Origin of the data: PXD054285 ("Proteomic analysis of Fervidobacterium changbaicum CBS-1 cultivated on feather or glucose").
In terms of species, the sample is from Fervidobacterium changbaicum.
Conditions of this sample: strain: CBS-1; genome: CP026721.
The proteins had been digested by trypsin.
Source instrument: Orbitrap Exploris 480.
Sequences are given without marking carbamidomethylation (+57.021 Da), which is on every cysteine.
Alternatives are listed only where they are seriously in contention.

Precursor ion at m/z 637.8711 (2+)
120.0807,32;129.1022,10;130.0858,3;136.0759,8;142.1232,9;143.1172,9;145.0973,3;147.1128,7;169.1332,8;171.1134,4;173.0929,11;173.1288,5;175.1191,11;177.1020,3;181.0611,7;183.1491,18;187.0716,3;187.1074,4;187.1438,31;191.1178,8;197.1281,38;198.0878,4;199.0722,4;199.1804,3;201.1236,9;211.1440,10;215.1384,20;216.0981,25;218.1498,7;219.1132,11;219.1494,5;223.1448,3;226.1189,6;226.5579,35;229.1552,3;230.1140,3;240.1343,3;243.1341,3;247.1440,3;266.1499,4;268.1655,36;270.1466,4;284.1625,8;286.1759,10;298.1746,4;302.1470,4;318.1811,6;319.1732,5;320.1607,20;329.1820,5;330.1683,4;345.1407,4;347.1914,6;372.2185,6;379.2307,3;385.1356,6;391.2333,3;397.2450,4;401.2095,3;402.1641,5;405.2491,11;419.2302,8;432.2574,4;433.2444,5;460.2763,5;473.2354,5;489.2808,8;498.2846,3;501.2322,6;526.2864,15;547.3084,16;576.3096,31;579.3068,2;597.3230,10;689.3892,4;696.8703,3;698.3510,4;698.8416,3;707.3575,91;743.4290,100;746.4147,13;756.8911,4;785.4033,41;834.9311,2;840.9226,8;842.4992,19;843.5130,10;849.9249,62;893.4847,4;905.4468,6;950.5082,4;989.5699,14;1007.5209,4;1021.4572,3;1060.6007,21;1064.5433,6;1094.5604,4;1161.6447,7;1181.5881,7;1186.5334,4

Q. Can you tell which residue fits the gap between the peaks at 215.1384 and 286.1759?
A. For a gap of 71.0375, the match is alanine (A), with residue mass 71.0371.

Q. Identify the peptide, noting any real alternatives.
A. ITAFVPVSLEAK (almost certain)

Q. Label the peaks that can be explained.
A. [(120.0807, "Imm-F"), (129.1022, "y1-H2O"), (130.0858, "y1-NH3"), (147.1128, "y1"), (187.1438, "a2"), (197.1281, "b2-H2O"), (201.1236, "y2-NH3"), (215.1384, "b2"), (218.1498, "y2"), (266.1499, "int PVS-H2O"), (268.1655, "b3-H2O"), (284.1625, "int PVS"), (286.1759, "b3"), (302.1470, "int TAF-H2O"), (318.1811, "int AFV"), (320.1607, "int TAF"), (329.1820, "y3-H2O"), (330.1683, "y3-NH3"), (347.1914, "y3"), (372.2185, "y7++"), (397.2450, "int PVSL"), (405.2491, "a4"), (419.2302, "int TAFV"), (433.2444, "b4"), (460.2763, "y4"), (526.2864, "int PVSLE"), (547.3084, "y5"), (597.3230, "int PVSLEA"), (743.4290, "y7"), (842.4992, "y8"), (989.5699, "y9"), (1060.6007, "y10"), (1161.6447, "y11")]

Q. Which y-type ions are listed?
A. y1, y2, y3, y4, y5, y7, y8, y9, y10 and y11.

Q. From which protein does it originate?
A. Copper amine oxidase N-terminal domain-containing protein (CBS1_02210, A0ABX5QQH7), residues 92 to 103.

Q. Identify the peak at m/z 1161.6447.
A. Ion y11 is the peak at m/z 1161.6447: the last 11 residues (TAFVPVSLEAK), charge 1+.